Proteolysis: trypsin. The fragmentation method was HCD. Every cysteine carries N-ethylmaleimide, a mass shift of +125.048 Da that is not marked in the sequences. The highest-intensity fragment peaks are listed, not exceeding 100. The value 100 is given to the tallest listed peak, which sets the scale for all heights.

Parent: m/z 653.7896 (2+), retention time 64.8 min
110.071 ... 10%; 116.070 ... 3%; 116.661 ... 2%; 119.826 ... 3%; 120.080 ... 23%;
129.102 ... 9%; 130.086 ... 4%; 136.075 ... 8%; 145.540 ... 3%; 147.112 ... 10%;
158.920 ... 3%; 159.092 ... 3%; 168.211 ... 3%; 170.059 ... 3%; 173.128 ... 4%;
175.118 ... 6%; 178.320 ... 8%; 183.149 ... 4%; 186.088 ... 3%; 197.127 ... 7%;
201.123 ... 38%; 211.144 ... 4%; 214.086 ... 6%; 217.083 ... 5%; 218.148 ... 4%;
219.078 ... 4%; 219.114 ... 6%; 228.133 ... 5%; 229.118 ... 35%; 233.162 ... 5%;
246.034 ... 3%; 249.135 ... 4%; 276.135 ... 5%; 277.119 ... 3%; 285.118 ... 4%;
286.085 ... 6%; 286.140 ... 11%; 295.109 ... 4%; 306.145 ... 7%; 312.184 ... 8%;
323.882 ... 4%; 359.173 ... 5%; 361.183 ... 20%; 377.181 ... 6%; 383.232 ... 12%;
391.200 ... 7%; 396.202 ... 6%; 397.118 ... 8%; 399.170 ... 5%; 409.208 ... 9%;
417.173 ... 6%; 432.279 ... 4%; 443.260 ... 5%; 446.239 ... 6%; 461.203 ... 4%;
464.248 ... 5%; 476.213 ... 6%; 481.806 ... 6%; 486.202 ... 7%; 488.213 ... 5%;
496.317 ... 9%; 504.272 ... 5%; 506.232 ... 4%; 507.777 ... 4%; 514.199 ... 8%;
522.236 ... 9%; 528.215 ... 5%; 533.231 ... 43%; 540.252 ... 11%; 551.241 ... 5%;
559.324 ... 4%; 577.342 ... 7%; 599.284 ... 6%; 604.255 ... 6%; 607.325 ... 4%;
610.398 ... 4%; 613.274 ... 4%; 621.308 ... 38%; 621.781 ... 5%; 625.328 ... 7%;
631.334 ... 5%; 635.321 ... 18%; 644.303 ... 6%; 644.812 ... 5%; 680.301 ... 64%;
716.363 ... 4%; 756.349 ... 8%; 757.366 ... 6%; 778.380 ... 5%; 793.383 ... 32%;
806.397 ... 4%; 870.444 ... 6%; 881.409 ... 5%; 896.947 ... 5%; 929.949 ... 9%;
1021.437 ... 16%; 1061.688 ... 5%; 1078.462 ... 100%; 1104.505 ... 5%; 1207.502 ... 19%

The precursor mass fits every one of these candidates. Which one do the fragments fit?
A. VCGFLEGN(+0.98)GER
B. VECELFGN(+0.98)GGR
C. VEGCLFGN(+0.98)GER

VEGCLFGN(+0.98)GER, choice C.

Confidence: firm, 99%
Ion assignments: 175.118 = y1+ +R, 361.183 = y3+ +GE, 476.213 = y4+ +N(+0.98), 533.231 = y5+ +G, 680.301 = y6+ +F, 793.383 = y7+ +L, 1021.437 = y8+ +C, 1078.462 = y9+ +G, 1207.502 = y10+ +E, 604.255 = y10++, 229.118 = b2+ +VE, 286.140 = b3+ +G, 514.199 = b4+ +C, 201.123 = a2+, 486.202 = a4+, 286.085 = internal GC, 399.170 = internal GCL, 528.215 = internal EGCL, 120.080 = immonium F